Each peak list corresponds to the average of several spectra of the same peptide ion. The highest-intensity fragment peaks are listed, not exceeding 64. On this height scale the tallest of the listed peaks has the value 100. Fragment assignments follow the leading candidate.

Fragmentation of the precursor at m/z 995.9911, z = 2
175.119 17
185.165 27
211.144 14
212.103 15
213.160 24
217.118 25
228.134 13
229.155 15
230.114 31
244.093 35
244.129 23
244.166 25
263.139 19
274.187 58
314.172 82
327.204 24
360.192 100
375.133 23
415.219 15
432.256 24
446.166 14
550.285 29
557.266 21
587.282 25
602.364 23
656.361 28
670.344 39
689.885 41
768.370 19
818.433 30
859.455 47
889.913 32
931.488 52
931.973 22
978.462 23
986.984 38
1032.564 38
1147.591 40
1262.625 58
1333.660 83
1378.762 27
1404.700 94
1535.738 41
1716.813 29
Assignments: 432.256 = y3 +REK, 602.364 = y5 +AV, 818.433 = y7 +SE, 1032.564 = y9 +TL, 1147.591 = y10 +D, 1262.625 = y11 +D, 1333.660 = y12 +A, 1404.700 = y13 +A, 1535.738 = y14 +M, 768.370 = y14^2, 889.913 = y16^2 +NE, 213.160 = b2 +VL, 327.204 = b3 +N, 587.282 = b5 +EM, 185.165 = a2, 986.984 = precursor-H2O^2, 228.134 = internal LN, 244.093 = internal NE, 375.133 = internal NEM, 446.166 = internal NEMA
Proposed peptides: {"VLNEMAADDTLSEAVREK": "very high"}
PTMs: none; Molecular formula: C82H139N23O32S; Bonds covered: 11 of 17; Residues the ladder does not order: V1-L2, T10-L11, S12-E13, A14-V15, R16-K18

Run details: Species sampled: Escherichia coli. Dissociation method: HCD.